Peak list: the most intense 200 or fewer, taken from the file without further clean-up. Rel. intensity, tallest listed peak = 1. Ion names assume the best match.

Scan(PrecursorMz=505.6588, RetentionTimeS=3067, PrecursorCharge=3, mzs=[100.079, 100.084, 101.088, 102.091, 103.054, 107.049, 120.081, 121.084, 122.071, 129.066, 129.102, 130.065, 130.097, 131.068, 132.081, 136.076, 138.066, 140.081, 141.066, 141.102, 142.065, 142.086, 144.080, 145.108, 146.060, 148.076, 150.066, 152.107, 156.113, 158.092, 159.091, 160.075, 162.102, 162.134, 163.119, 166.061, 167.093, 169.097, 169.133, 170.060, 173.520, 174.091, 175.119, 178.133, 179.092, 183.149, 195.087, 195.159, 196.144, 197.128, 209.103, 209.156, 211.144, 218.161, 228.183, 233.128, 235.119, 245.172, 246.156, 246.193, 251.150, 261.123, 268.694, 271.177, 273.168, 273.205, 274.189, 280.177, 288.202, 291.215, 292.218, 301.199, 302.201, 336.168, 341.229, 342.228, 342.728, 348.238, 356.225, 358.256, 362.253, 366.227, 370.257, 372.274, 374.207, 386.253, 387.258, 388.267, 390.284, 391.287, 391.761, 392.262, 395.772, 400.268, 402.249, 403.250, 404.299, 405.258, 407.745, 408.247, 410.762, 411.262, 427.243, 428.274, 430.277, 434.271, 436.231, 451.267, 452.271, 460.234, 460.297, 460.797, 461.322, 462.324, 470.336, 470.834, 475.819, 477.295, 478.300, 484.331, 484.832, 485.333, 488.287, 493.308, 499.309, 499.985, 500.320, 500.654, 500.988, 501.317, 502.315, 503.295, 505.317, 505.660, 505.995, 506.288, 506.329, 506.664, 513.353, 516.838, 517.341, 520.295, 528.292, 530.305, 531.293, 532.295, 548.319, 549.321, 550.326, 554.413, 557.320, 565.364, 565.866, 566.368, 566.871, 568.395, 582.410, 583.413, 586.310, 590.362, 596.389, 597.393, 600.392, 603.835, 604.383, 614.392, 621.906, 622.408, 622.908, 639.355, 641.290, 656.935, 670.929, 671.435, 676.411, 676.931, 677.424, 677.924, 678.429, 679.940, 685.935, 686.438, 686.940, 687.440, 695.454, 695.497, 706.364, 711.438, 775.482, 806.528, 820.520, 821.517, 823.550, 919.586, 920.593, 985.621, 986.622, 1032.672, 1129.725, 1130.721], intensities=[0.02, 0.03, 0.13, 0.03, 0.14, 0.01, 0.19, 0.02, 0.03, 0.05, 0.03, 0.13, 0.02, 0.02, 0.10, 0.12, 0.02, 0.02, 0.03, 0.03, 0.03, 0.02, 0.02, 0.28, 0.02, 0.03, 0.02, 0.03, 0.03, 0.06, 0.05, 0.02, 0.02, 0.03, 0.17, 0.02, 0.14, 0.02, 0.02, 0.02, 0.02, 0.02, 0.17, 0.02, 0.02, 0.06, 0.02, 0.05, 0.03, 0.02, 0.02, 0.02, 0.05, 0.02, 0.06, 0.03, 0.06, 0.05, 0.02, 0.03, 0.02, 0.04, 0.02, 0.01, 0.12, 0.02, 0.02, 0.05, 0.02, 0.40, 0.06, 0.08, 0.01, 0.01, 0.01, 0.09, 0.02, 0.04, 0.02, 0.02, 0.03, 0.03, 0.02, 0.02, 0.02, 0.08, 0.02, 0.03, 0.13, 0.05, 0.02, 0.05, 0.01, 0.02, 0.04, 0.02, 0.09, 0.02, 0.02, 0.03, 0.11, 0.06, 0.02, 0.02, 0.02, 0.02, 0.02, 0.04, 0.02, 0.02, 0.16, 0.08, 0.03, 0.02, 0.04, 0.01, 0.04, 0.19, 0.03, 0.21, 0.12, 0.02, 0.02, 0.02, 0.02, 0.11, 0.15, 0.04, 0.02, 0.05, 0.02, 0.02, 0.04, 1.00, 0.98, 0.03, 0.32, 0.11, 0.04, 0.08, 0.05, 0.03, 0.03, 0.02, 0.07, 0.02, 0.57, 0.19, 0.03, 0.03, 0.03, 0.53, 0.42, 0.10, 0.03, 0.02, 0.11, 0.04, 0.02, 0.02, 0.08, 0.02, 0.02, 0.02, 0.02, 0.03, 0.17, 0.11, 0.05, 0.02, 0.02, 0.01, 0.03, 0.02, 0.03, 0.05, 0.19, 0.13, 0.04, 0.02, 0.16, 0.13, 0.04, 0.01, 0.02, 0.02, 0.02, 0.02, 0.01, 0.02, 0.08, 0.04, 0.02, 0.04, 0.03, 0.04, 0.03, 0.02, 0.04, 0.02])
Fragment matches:
175.119  y1+ +R
288.202  y2+ +L
451.267  y3+ +Y
548.319  y4+ +P
820.520  y5+ +K[iTRAQ4plex]
410.762  y5++
919.586  y6+ +V
460.297  y6++
1032.672  y7+ +L
516.838  y7++
1129.725  y8+ +P
565.364  y8++
621.906  y9++ +L
273.168  b1+ +[iTRAQ4plex]-Q
386.253  b2+ +L
596.389  b4+ +PL
695.454  b5+ +V
484.331  b6++ +K[iTRAQ4plex]
614.392  b8++ +PY
670.929  b9++ +L
158.092  y1-NH3+
271.177  y2-NH3+
530.305  y4-H2O+
531.293  y4-NH3+
402.249  y5-NH3++
475.819  b6-NH3++
245.172  a1+
358.256  a2+
568.395  a4+
499.985  parent-NH3+++
505.660  parent+++
374.207  internal PYL
582.410  internal PLVK[iTRAQ4plex]
136.076  imm Y
145.108  tag ion
387.258  b2+ iso1
411.262  y5++ iso1
452.271  y3+ iso1
460.797  y6++ iso1
484.832  b6++ iso1
485.333  b6++ iso2
500.320  parent-NH3+++ iso1
500.654  parent-NH3+++ iso2
500.988  parent-NH3+++ iso3
505.995  parent+++ iso1
506.329  parent+++ iso2
506.664  parent+++ iso3
517.341  y7++ iso1
532.295  y4-NH3+ iso1
549.321  y4+ iso1
550.326  y4+ iso2
565.866  y8++ iso1
566.368  y8++ iso2
566.871  y8++ iso3
583.413  internal PLVK[iTRAQ4plex] iso1
597.393  b4+ iso1
622.408  y9++ iso1
622.908  y9++ iso2
671.435  b9++ iso1
821.517  y5+ iso1
920.593  y6+ iso1
1130.721  y8+ iso1
Candidate: [iTRAQ4plex]-QLPLVK[iTRAQ4plex]PYLR, very strong, 99%
Elemental formula: C67[13C]6H123N17[15N]2O15
Mass error: -2.8 ppm
Intensity explained: 57%
Bond coverage: 9 of 9
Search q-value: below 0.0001

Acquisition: Sample source (organism): Homo sapiens. The sample: material: brain vessel tissue; groups in itraq mix: control and three intracranial aneurysm subgroups (pooled). Proteins were cut into peptides with trypsin. Note that the data were acquired on LTQ Orbitrap with HCD fragmentation.